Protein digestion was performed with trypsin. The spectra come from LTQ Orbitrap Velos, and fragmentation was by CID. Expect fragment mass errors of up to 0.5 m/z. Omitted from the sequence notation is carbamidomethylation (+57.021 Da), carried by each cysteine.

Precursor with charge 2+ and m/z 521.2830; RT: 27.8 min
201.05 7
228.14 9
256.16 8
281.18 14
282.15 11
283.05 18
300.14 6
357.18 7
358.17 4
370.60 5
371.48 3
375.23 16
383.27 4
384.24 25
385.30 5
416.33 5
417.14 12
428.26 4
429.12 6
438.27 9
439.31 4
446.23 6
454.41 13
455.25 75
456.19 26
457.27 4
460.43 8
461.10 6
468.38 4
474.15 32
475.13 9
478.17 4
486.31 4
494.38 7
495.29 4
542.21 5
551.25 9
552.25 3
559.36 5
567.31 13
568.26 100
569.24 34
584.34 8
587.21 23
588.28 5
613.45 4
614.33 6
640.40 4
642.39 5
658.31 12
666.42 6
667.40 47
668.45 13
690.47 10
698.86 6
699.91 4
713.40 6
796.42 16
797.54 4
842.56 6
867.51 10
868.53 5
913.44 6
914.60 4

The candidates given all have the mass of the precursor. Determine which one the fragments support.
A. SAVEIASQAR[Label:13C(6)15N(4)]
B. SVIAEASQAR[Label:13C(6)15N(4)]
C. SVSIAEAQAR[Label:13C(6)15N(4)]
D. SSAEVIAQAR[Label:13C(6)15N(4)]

D
Ion matches (b and y): 5 for A, 8 for B, 8 for C and 12 for D.

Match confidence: very strong
Ion assignments:
y2: 256.16
y3: 384.24
y4: 455.25
y5: 568.26
y6: 667.40
y7: 796.42
y8: 867.51
b4: 375.23
b5: 474.15
b6: 587.21
b7: 658.31
y4-NH3: 438.27
y5-NH3: 551.25
b3-H2O: 228.14
b4-H2O: 357.18
b7-H2O: 640.40
a5: 446.23
y3 iso1: 385.30
b5 iso1: 475.13
y5-NH3 iso1: 552.25
y5 iso1: 569.24
b6 iso1: 588.28
y6 iso1: 668.45
y7 iso1: 797.54
y8 iso1: 868.53